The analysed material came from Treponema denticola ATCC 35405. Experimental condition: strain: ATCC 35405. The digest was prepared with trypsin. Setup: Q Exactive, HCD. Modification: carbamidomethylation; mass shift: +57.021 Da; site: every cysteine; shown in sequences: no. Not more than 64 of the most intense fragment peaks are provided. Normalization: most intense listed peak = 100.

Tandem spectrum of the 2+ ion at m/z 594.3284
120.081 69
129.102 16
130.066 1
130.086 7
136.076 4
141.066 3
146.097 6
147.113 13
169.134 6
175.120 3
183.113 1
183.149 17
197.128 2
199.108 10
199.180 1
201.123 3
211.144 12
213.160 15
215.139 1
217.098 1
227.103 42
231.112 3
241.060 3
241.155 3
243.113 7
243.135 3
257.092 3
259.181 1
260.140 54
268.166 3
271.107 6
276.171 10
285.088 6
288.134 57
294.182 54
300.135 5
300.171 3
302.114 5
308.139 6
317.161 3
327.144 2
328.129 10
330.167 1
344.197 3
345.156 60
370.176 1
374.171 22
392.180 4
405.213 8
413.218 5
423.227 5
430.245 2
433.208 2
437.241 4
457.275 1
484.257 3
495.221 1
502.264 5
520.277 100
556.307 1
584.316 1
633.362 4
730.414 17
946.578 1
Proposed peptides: {"(+26.02)-NFGIPIPEFK": "high, 85%"}
Mods: an acetaldehyde adduct on the N-terminus
Theoretical neutral mass: 1186.6386 Da
Intensity explained: 84%
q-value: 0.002
Species: Treponema denticola
Order not fixed by the main ion series: none
Explained peaks:
120.081 69 imm. F
129.102 16 y_1-H2O
130.066 1 unassigned
130.086 7 y_1-NH3
136.076 4 unassigned
141.066 3 b_1
146.097 6 unassigned
147.113 13 y_1
169.134 6 unassigned
175.120 3 unassigned
183.113 1 unassigned
183.149 17 internal IP-CO
197.128 2 unassigned
199.108 10 internal PE-CO
199.180 1 unassigned
201.123 3 unassigned
211.144 12 internal IP
213.160 15 unassigned
215.139 1 unassigned
217.098 1 unassigned
227.103 42 internal PE
231.112 3 unassigned
241.060 3 unassigned
241.155 3 unassigned
243.113 7 unassigned
243.135 3 unassigned
257.092 3 unassigned
259.181 1 unassigned
260.140 54 a_2
268.166 3 internal GIP
271.107 6 b_2-NH3
276.171 10 y_2-H2O
285.088 6 unassigned
288.134 57 b_2
294.182 54 y_2
300.135 5 unassigned
300.171 3 unassigned
302.114 5 unassigned
308.139 6 unassigned
317.161 3 a_3
327.144 2 b_3-H2O
328.129 10 b_3-NH3
330.167 1 unassigned
344.197 3 unassigned
345.156 60 b_3
370.176 1 unassigned
374.171 22 internal PEF
392.180 4 unassigned
405.213 8 y_3-H2O
413.218 5 unassigned
423.227 5 y_3
430.245 2 unassigned
433.208 2 unassigned
437.241 4 internal PIPE
457.275 1 unassigned
484.257 3 unassigned
495.221 1 unassigned
502.264 5 y_4-H2O
520.277 100 y_4
556.307 1 unassigned
584.316 1 unassigned
633.362 4 y_5
730.414 17 y_6
946.578 1 unassigned